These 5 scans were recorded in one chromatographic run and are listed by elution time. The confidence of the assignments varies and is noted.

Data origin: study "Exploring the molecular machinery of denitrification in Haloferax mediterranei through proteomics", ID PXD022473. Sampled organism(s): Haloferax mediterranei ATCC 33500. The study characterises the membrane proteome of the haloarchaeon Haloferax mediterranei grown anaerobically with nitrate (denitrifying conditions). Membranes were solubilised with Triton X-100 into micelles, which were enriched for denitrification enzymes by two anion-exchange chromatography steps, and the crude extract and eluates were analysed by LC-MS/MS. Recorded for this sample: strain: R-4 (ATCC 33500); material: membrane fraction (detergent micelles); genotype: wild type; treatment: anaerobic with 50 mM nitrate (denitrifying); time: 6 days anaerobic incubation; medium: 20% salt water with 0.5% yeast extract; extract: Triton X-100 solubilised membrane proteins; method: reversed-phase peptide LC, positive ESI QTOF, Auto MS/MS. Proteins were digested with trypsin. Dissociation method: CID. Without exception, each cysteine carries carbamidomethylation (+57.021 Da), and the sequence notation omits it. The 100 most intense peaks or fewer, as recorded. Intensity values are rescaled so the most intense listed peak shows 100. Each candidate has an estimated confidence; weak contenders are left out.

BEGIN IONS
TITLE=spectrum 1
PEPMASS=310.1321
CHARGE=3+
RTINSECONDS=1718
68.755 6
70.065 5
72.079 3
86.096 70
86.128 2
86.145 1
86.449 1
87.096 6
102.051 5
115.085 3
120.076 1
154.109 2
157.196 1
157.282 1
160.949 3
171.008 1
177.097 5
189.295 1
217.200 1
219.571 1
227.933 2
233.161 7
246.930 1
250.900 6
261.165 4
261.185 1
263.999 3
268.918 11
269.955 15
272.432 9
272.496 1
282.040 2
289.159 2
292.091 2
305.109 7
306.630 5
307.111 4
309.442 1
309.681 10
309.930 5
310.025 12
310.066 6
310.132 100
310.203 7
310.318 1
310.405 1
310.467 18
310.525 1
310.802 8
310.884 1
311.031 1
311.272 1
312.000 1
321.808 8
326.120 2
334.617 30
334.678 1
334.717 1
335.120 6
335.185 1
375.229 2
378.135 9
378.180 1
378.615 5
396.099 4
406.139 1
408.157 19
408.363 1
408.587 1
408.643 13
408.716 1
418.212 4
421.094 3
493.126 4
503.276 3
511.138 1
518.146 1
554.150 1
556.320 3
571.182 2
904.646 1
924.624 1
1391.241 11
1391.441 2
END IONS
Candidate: IFPDEGGR with a calcium ion in place of two protons (+37.947 Da); the site is not settled
Estimated confidence: 0.90
Observed mass: 927.374 Da
Assignments:
- 289.159: y3
- 418.212: y4
- 571.182: y5
- 334.617: y6^2
- 408.157: y7^2
- 261.165: b2
- 554.150: y5-NH3
- 233.161: a2
- 310.132: precursor^3
- 70.065: imm(P)
- 86.096: imm(L/I)
- 335.120: y6^2 iso1

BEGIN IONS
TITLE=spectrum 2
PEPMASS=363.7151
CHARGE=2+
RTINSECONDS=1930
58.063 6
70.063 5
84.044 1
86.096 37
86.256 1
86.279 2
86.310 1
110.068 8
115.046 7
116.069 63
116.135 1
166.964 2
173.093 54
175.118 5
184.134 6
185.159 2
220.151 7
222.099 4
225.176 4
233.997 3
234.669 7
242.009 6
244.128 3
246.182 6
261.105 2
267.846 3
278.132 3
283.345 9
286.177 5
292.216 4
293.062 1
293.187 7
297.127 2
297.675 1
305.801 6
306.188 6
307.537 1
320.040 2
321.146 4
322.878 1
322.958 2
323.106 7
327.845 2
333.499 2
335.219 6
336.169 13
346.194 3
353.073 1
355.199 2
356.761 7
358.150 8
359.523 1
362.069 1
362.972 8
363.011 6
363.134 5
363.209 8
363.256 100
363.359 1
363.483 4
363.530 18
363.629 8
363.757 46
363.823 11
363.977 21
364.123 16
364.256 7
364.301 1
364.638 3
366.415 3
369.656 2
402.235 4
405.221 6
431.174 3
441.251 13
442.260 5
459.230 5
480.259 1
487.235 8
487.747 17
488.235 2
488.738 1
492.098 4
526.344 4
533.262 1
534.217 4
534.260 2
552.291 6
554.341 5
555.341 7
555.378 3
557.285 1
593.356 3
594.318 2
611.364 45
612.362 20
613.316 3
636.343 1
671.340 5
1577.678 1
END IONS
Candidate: RIGNLGP
Estimated confidence: 0.40
Observed mass: 725.416 Da
Assignments:
- 116.069: y1
- 173.093: y2
- 286.177: y3
- 441.251: b4
- 554.341: b5
- 611.364: b6
- 306.188: b6^2
- 593.356: b6-H2O
- 297.675: b6-NH3^2
- 526.344: a5
- 355.199: precursor-NH3^2
- 70.063: imm(P)
- 86.096: imm(L/I)
- 612.362: b6 iso1

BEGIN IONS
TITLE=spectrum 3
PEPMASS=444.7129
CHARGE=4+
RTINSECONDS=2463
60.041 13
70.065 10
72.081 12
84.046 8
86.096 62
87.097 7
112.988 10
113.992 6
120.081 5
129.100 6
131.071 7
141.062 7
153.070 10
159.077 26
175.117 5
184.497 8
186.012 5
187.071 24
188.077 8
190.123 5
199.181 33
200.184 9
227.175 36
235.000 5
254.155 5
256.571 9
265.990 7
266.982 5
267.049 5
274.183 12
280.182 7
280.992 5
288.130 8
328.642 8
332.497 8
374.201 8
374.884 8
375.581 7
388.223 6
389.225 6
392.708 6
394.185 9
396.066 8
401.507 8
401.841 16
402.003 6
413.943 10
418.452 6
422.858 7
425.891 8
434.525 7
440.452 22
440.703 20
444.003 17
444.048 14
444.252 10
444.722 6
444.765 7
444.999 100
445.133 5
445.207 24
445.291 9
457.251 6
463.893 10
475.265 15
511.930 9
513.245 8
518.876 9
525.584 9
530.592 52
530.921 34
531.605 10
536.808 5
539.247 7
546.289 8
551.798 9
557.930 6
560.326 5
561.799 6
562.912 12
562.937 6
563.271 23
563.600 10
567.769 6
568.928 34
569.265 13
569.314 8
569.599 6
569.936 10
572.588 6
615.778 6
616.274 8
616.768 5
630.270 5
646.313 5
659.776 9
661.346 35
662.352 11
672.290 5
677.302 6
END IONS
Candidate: ADGEEVPRPLQASNVR and a calcium ion in place of two protons (+37.947 Da), position not fixed by the fragments
Estimated confidence: 0.90
Observed mass: 1774.822 Da
Assignments:
- 175.117: y1
- 274.183: y2
- 388.223: y3
- 475.265: y4
- 546.289: y5
- 569.314: y10^2
- 530.592: y14^3
- 568.928: y15^3
- 187.071: b2
- 615.778: b11^2
- 457.251: y4-H2O
- 560.326: y10-H2O^2
- 159.077: a2
- 440.452: precursor-NH3^4
- 70.065: imm(P)
- 72.081: imm(V)
- 86.096: imm(L/I)
- 440.703: precursor-NH3^4 iso1
- 569.265: y15^3 iso1
- 569.599: y15^3 iso2
- 569.936: y15^3 iso3
- 616.274: b11^2 iso1

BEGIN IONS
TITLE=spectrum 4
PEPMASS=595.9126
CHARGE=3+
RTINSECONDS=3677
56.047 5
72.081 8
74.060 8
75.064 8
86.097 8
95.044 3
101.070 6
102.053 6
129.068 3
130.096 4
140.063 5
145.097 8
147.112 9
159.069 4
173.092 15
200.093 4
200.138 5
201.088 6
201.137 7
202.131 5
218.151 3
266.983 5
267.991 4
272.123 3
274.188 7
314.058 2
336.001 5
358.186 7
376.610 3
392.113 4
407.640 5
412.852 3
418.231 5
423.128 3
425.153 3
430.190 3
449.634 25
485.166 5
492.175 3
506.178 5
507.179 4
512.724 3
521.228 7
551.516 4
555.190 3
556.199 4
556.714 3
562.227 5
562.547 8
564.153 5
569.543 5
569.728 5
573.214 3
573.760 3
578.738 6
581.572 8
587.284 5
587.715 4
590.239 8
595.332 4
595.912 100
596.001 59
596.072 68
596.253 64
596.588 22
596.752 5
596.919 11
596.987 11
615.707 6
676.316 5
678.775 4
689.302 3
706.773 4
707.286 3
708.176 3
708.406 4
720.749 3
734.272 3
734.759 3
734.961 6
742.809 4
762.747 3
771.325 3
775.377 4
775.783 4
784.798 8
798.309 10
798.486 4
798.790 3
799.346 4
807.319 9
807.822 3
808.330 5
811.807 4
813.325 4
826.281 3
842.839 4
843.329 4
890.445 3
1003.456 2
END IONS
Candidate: TAEQEADDIVEEAEAK with a calcium ion in place of two protons (+37.947 Da) (unlocalised)
Estimated confidence: 0.90
Observed mass: 1784.716 Da
Assignments:
- 147.112: y1
- 74.060: y1^2
- 218.151: y2
- 418.231: y4
- 676.316: y6
- 775.377: y7
- 521.228: y9^2
- 578.738: y10^2
- 678.775: y12^2
- 742.809: y13^2
- 807.319: y14^2
- 842.839: y15^2
- 173.092: b2
- 430.190: b4
- 200.138: y2-H2O
- 569.728: y10-H2O^2
- 798.309: y14-H2O^2
- 145.097: a2
- 590.239: precursor-NH3^3
- 595.912: precursor^3
- 272.123: internal AEA
- 72.081: imm(V)
- 86.097: imm(L/I)
- 101.070: imm(Q)
- 102.053: imm(E)
- 807.822: y14^2 iso1
- 808.330: y14^2 iso2

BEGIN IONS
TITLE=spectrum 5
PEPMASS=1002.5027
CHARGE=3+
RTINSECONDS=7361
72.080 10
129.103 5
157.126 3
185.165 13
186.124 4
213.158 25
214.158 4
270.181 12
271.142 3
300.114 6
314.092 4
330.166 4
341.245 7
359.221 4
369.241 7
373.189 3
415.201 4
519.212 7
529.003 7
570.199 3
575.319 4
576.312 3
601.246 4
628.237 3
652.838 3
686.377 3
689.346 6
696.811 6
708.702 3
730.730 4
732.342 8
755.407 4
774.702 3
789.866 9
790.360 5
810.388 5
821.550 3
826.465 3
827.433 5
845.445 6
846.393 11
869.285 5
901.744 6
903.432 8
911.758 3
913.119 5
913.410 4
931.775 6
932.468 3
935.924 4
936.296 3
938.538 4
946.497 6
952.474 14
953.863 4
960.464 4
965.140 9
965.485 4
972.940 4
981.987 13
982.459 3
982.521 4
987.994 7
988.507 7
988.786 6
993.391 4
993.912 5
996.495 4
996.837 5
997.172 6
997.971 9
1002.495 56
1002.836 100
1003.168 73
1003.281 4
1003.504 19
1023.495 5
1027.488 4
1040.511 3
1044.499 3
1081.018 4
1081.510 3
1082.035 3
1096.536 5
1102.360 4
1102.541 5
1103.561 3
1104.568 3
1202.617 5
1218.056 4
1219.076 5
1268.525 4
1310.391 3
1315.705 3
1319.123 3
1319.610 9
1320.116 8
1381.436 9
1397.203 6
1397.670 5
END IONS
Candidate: IVGVTTDELDPITADIIVAADGVNSELAR + a calcium ion in place of two protons (+37.947 Da) (site open)
Estimated confidence: 0.40
Observed mass: 3004.486 Da
Assignments:
- 575.319: y5
- 689.346: y6
- 845.445: y8
- 960.464: y9
- 1102.541: y11
- 1218.056: y23^2
- 1319.123: y25^2
- 1397.203: y27^2
- 931.775: y27^3
- 213.158: b2
- 270.181: b3
- 369.241: b4
- 686.377: b7
- 827.433: y8-H2O
- 185.165: a2
- 996.495: precursor-H2O^3
- 1002.495: precursor^3
- 330.166: internal SEL
- 72.080: imm(V)
- 996.837: precursor-H2O^3 iso1
- 997.172: precursor-H2O^3 iso2
- 1002.836: precursor^3 iso1
- 1003.168: precursor^3 iso2
- 1003.504: precursor^3 iso3